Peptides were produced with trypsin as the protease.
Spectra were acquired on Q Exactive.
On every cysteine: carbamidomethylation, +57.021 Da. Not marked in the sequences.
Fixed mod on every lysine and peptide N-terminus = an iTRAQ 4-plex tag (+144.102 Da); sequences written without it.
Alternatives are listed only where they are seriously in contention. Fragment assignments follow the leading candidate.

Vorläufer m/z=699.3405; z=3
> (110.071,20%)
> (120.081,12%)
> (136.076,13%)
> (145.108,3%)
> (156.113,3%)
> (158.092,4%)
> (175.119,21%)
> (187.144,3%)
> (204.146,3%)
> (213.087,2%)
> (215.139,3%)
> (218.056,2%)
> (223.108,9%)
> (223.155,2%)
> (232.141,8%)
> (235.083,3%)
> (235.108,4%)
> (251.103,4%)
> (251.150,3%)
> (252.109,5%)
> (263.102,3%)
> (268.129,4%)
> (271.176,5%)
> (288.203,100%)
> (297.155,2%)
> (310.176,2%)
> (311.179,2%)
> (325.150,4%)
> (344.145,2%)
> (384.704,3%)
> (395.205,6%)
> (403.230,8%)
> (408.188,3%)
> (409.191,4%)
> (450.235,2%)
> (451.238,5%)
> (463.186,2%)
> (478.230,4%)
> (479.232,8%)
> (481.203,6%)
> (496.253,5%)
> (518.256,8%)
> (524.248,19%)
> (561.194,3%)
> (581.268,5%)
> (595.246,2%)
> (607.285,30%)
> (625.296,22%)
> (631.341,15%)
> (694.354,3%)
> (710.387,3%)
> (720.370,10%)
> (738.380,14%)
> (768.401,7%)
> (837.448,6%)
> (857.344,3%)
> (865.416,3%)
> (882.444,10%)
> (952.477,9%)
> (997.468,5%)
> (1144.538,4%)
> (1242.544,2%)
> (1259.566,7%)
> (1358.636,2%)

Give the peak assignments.
175.119 is y1 +R, 288.203 is y2 +I, 403.230 is y3 +D, 518.256 is y4 +D, 631.341 is y5 +L, 768.401 is y6 +H, 384.704 is y6++, 882.444 is y7 +N, 997.468 is y8 +D, 1144.538 is y9 +F, 1259.566 is y10 +D, 1358.636 is y11 +V, 232.141 is b1 +S, 395.205 is b2 +Y, 524.248 is b3 +E, 625.296 is b4 +T, 738.380 is b5 +L, 837.448 is b6 +V, 952.477 is b7 +D, 158.092 is y1-NH3, 271.176 is y2-NH3, 865.416 is y7-NH3, 1242.544 is y10-NH3, 607.285 is b4-H2O, 720.370 is b5-H2O, 204.146 is a1, 496.253 is a3, 710.387 is a5, 187.144 is int TL-CO, 215.139 is int TL, 223.155 is int HL-CO, 235.108 is int DF-CO, 251.150 is int HL, 252.109 is int NH, 263.102 is int DF, 344.145 is int LDD, 481.203 is int HLDD, 110.071 is H immonium, 120.081 is F immonium, 136.076 is Y immonium, 145.108 is cleaved tag

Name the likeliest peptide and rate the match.
SYETLVDFDNHLDDIR - 0.99

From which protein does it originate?
ER membrane protein complex subunit 8 (Emc8, O70378), residues 176 to 191; the same sequence is also encoded elsewhere (other genes: 1).

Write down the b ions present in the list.
b1, b2, b3, b4, b5, b6 and b7.